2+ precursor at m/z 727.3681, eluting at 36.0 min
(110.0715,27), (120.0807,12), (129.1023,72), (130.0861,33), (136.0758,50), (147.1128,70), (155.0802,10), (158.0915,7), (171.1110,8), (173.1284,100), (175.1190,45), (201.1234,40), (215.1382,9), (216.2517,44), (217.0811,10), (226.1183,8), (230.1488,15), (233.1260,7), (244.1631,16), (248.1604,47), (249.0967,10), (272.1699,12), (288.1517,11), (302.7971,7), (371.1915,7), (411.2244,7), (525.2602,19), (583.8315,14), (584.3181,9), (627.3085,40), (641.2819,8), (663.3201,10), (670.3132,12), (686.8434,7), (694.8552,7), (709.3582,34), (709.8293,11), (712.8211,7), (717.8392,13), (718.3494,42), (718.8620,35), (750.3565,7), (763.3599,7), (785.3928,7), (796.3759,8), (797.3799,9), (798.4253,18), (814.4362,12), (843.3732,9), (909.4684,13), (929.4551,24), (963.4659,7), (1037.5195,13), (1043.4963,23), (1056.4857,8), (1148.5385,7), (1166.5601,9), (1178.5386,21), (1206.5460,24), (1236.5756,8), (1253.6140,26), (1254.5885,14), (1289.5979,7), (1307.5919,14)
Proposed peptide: SLSEQLRDNYTK (0.99)
Monoisotopic mass: 1452.7209 Da; Precursor mass error: +0.5 ppm; Intensity explained: 63%; Neutral mass: 1452.722 Da
Peak annotations:
* 147.1128 = y1
* 248.1604 = y2
* 411.2244 = y3
* 525.2602 = y4
* 796.3759 = y6
* 909.4684 = y7
* 1037.5195 = y8
* 1166.5601 = y9
* 1253.6140 = y10
* 627.3085 = y10(2+)
* 201.1234 = b2
* 288.1517 = b3
* 814.4362 = b7
* 929.4551 = b8
* 1043.4963 = b9
* 1206.5460 = b10
* 1307.5919 = b11
* 129.1023 = y1-18
* 130.0861 = y1-17
* 230.1488 = y2-18
* 1148.5385 = y9-18
* 1236.5756 = y10-17
* 1289.5979 = b11-18
* 173.1284 = a2
* 718.3494 = parent-18(2+)
* 718.8620 = parent-17(2+)
* 217.0811 = int SE
* 371.1915 = int EQL
* 136.0758 = Imm-Y

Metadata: The sample was sourced from Mus musculus. Conditions of this sample: strain: C57BL/6; material: jejunum enterocytes. Protease: trypsin. The spectra were recorded with HCD fragmentation.